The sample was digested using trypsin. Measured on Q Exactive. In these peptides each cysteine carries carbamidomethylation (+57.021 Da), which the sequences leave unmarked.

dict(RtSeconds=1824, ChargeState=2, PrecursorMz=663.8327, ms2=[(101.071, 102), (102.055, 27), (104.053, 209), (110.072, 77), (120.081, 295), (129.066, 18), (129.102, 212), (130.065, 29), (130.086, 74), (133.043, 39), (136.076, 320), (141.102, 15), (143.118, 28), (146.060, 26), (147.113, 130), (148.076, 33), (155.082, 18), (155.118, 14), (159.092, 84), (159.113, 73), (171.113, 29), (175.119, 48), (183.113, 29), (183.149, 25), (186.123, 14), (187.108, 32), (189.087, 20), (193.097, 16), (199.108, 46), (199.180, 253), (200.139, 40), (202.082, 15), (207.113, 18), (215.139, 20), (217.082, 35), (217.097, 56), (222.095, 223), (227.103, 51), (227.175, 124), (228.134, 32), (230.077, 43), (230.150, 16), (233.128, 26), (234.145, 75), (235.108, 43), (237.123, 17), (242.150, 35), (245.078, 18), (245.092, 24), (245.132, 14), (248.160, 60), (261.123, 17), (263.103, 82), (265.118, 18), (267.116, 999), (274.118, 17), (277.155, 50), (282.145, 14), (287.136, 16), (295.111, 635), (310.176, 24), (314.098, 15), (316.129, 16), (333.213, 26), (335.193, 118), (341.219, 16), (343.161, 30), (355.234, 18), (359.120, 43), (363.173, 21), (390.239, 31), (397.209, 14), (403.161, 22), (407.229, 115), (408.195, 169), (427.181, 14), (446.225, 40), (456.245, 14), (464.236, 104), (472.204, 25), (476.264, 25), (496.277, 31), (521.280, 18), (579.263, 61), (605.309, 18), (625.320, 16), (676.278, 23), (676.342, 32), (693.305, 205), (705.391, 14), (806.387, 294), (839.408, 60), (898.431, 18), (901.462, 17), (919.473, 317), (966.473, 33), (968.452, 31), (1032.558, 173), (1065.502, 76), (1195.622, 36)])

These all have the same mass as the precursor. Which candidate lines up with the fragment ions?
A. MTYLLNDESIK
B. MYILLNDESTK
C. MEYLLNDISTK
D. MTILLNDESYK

B: MYILLNDESTK. Matched b and y ions: 3 for A, 13 for B, 4 for C and 4 for D.

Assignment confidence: 99%
Fragment matches: 147.113 y1, 248.160 y2, 335.193 y3, 464.236 y4, 579.263 y5, 693.305 y6, 806.387 y7, 919.473 y8, 1032.558 y9, 1195.622 y10, 295.111 b2, 408.195 b3, 521.280 b4, 129.102 y1-H2O, 130.086 y1-NH3, 230.150 y2-H2O, 446.225 y4-H2O, 676.278 y6-NH3, 901.462 y8-H2O, 267.116 a2, 189.087 int. ST, 199.180 int. IL-CO, 200.139 int. LN-CO, 202.082 int. ND-CO, 217.082 int. ES, 227.175 int. IL, 228.134 int. LN, 230.077 int. ND, 245.078 int. DE, 277.155 int. YI, 341.219 int. LLN, 343.161 int. LND, 359.120 int. NDE, 390.239 int. YIL, 456.245 int. LLND, 472.204 int. LNDE, 102.055 imm(E), 104.053 imm(M), 136.076 imm(Y)